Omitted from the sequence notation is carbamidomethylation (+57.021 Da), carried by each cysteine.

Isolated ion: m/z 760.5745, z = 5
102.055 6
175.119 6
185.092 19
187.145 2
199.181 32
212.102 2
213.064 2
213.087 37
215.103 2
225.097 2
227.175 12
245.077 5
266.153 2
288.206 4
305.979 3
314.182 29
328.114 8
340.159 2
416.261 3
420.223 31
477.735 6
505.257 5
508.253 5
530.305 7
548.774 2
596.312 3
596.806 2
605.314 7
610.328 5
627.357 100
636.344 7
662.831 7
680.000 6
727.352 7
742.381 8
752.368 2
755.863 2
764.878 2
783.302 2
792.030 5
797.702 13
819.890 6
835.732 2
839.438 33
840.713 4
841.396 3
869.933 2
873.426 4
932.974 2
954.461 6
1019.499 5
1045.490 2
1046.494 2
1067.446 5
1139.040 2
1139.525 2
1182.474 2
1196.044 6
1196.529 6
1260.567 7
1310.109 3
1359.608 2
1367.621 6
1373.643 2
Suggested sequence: ILPSVSHKPFESIDEGQVTHNWDEVDPDPNQLR, good, 90%
Mods: none
Monoisotopic mass: 3797.8285 Da
Mass error: +2.0 ppm
Explained intensity: 72%
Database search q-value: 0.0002
Protein: Homogentisate 1,2-dioxygenase (HGD, Q93099)
Residues: 64-96
Taxon: Homo sapiens
Peak assignments:
y_5: 627.357
internal-DP: 213.087
y_7: 839.438
a_2: 199.181
y_7^2+: 420.223
y_5^2+: 314.182
internal-PS: 185.092
b_2: 227.175
y_6: 742.381
internal-DPD: 328.114
internal-PSVSHK: 636.344
y_4: 530.305
y_1: 175.119
y_8^2+: 477.735
y_8: 954.461
immonium E: 102.055
internal-PSVSH: 508.253
internal-DE: 245.077
y_5-NH3: 610.328
y_2: 288.206
y_3: 416.261
internal-PN: 212.102
b_17^2+: 932.974
internal-VD: 215.103
internal-PNQ: 340.159
internal-SH: 225.097

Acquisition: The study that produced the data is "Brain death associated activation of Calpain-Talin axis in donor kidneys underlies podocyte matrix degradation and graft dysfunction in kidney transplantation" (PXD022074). Sample: Homo sapiens. Conditions of this sample: run type: fraction series; material: kidney cortex biopsy, pooled; fraction: gel slice 14. Digestion of the proteins employed trypsin. The experiment used Q Exactive HF as its mass spectrometer.